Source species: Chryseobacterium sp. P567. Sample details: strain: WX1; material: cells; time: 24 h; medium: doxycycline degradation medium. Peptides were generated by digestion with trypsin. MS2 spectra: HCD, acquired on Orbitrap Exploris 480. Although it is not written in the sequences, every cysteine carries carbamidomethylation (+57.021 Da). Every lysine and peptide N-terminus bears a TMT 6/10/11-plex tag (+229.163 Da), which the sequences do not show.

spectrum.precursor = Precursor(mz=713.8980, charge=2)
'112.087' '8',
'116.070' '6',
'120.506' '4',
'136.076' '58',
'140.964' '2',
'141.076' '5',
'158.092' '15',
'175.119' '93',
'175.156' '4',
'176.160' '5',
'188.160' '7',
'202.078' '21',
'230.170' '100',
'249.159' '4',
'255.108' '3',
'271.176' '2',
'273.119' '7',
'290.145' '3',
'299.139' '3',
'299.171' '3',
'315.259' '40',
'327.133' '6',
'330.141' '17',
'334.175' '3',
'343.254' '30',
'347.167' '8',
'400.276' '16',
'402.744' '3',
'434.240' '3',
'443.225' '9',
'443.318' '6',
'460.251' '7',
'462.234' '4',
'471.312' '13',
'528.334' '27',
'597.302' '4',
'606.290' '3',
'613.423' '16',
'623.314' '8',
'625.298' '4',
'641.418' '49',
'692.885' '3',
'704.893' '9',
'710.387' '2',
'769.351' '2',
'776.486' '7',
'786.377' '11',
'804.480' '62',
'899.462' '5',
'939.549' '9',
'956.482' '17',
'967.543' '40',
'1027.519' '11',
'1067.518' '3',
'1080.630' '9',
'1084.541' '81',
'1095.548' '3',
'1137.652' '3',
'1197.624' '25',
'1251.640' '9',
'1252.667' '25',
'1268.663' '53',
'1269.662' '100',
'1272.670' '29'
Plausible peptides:
1. IGAGIYYIGDR (0.99)
Mods: only the fixed ones
Elemental formula: C63[13C]4H104N15[15N]O18
Theoretical neutral mass: 1425.7819 Da
Intensity explained: 73%
Cleavages seen: 10 of 10
Source protein: Ferrichrome-iron receptor (AOB46_07045, A0A0N1KT72)
Position in protein: 680-690
Observed mass: 1425.781 Da
Order not fixed by the main ion series: none
Fragment matches:
175.12: y(1)
290.15: y(2)
347.17: y(3)
460.25: y(4)
623.31: y(5)
786.38: y(6)
899.46: y(7)
956.48: y(8)
1027.52: y(9)
1084.54: y(10)
343.25: b(1)
400.28: b(2)
471.31: b(3)
528.33: b(4)
641.42: b(5)
804.48: b(6)
967.54: b(7)
1080.63: b(8)
1137.65: b(9)
1252.67: b(10)
158.09: y(1)-NH3
273.12: y(2)-NH3
330.14: y(3)-NH3
443.23: y(4)-NH3
606.29: y(5)-NH3
769.35: y(6)-NH3
1067.52: y(10)-NH3
315.26: a(1)
443.32: a(3)
613.42: a(5)
776.49: a(6)
939.55: a(7)
704.89: p-H2O 2+
299.14: internal YY-CO
299.17: internal GAGI
327.13: internal YY
334.18: internal GIY
112.09: immonium R-NH3
136.08: immonium Y
230.17: cleaved tag